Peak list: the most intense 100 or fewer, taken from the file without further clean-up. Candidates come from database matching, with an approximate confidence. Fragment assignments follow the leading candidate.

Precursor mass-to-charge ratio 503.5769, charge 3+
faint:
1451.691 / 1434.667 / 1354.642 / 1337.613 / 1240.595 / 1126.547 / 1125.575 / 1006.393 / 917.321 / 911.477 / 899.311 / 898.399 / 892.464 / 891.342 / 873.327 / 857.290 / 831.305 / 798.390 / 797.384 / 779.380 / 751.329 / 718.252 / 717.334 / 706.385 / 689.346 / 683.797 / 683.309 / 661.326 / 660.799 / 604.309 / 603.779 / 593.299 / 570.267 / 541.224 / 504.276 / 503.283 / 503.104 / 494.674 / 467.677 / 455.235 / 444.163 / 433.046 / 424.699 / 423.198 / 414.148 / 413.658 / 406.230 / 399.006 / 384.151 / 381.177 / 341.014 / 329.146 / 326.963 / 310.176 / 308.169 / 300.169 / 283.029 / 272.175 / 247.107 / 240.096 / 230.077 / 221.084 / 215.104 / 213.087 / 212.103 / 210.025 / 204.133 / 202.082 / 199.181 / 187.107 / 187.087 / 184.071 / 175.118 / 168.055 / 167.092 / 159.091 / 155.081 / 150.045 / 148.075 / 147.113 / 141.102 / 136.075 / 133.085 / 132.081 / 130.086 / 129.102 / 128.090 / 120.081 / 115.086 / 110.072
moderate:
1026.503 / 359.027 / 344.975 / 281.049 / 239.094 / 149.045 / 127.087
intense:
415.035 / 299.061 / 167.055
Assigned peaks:
127.087  a2
1026.503  y7
798.390  y5
1354.642  y10
911.477  y6
1337.613  y10-NH3
129.102  y1-H2O
147.113  y1
120.081  immonium F
136.075  immonium Y
155.081  b2
1240.595  y9
1451.691  y11
1125.575  y8
130.086  y1-NH3
310.176  y2
604.309  y4
1434.667  y11-NH3
110.072  immonium H
384.151  b4
128.090  a2 isotope
Candidates: {"GPNDVDLH(+57.02)FFYK": 0.75}

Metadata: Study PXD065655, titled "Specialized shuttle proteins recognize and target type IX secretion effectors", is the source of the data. This one is from Flavobacterium johnsoniae. Conditions of this sample: strain: CJ1827 (streptomycin-resistant derivative of ATCC 17061); material: cell lysate; medium: Casitone Yeast Extract (CYE); extract: anti-GFP co-immunoprecipitation after DSSO cross-linking. The protease here was trypsin. Instrument used: Q Exactive Plus. The software merged each recognised isotope cluster into one peak at charge 1.